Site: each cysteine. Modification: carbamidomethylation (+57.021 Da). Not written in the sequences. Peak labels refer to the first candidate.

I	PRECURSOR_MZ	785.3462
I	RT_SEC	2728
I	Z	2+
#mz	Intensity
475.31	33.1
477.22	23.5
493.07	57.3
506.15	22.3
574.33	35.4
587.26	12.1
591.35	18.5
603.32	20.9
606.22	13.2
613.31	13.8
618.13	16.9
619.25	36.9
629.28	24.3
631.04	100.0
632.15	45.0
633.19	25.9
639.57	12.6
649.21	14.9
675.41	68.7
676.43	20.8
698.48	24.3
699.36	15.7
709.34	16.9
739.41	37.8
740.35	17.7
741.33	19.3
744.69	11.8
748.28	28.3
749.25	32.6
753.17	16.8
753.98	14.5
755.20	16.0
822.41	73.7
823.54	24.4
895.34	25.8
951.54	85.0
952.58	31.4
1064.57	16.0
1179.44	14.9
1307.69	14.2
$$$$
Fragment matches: y(4) at 475.31 | y(5) +V at 574.33 | y(6) +T at 675.41 | y(7) +F at 822.41 | y(8) +E at 951.54 | y(9) +I at 1064.57 | y(10) +D at 1179.44 | y(11) +Q at 1307.69 | b(4) at 506.15 | b(5) +I at 619.25 | b(6) +E at 748.28 | b(7) +F at 895.34 | a(5) at 591.35 | y(6)+i at 676.43 | y(7)+i at 823.54 | y(8)+i at 952.58
Best hit: DM[+15.9949]QDIEFTVQDGR
Match confidence: firm
Alternative assignments: none close
Theoretical neutral mass: 1568.6777 Da
Intensity explained: 48%
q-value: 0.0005
Taxon: Trypanosoma cruzi
Observed mass: 1568.678 Da
Order not fixed by the main ion series: D1-M2, Q10-R13

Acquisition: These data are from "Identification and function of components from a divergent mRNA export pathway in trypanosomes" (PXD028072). Derived from Trypanosoma cruzi Dm28c. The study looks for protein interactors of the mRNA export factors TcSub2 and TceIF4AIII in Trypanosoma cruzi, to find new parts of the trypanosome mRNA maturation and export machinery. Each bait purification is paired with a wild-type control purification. Affinity-purified proteins were run into 4–12% NuPAGE gel, silver-stained, excised and digested in-gel with trypsin; peptides were analysed by nano LC-MS/MS on C18 with an Orbitrap (data-dependent CID). Conditions of this sample: strain: Dm28c; treatment: pull-down bait TceIF4AIII. Digested with trypsin. Which instrument? LTQ Orbitrap XL ETD. Fragment tolerance: 0.5 m/z.